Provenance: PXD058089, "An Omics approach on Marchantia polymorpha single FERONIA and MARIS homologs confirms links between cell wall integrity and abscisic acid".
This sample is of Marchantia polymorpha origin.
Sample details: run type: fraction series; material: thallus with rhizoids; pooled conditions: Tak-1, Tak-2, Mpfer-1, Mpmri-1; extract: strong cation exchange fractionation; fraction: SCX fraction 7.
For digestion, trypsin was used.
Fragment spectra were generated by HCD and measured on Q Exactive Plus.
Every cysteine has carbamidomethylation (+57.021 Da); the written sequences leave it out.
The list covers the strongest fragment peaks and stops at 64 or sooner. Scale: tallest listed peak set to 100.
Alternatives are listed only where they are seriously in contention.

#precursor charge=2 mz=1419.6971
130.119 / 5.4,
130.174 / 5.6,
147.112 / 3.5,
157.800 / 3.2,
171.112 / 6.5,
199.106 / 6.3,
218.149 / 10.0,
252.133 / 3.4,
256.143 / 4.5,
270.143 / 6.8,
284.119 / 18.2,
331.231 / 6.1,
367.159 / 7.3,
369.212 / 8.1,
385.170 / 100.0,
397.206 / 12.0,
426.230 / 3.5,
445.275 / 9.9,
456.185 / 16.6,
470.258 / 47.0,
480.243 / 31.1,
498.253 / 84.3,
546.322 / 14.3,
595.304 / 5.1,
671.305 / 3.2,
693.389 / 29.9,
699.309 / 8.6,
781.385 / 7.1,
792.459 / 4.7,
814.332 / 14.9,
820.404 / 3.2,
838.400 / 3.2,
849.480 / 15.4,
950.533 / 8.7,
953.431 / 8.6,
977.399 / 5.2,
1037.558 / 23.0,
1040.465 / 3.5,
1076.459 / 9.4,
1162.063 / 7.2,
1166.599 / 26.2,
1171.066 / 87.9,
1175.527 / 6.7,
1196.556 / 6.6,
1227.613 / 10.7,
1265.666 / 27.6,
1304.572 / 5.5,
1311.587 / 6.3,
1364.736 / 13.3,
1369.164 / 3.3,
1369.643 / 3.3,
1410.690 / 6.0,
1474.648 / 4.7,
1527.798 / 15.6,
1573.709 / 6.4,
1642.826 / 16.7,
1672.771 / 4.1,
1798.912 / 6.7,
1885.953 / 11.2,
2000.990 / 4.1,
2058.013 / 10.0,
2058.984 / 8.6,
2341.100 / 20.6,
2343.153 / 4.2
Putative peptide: TPADIPWGDSGVDYVVESTGVFTNIAK 0.99
Error: +1.3 ppm | Share of listed intensity explained: 82% | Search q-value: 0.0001 | Protein: Glyceraldehyde-3-phosphate dehydrogenase (Mp_6g02290, A0AAF6BMP3) | Observed mass: 2837.380 Da
Peak assignments: 147.112 = y1; 171.112 = a2; 199.106 = b2; 218.149 = y2; 252.133 = b3-H2O; 270.143 = b3; 331.231 = y3; 367.159 = b4-H2O; 385.170 = b4; 397.206 = int(PADI); 445.275 = y4; 456.185 = int(PWGD); 470.258 = a5; 480.243 = b5-H2O; 498.253 = b5; 546.322 = y5; 595.304 = b6; 693.389 = y6; 781.385 = b7; 792.459 = y7; 838.400 = b8; 849.480 = y8; 950.533 = y9; 953.431 = b9; 1037.558 = y10; 1040.465 = b10; 1162.063 = y22-H2O++; 1166.599 = y11; 1171.066 = y22++; 1196.556 = b12; 1227.613 = y23++; 1265.666 = y12; 1311.587 = b13; 1364.736 = y13; 1369.164 = y26++; 1410.690 = precursor-H2O++; 1474.648 = b14; 1527.798 = y14; 1573.709 = b15; 1642.826 = y15; 1672.771 = b16; 1798.912 = y17; 1885.953 = y18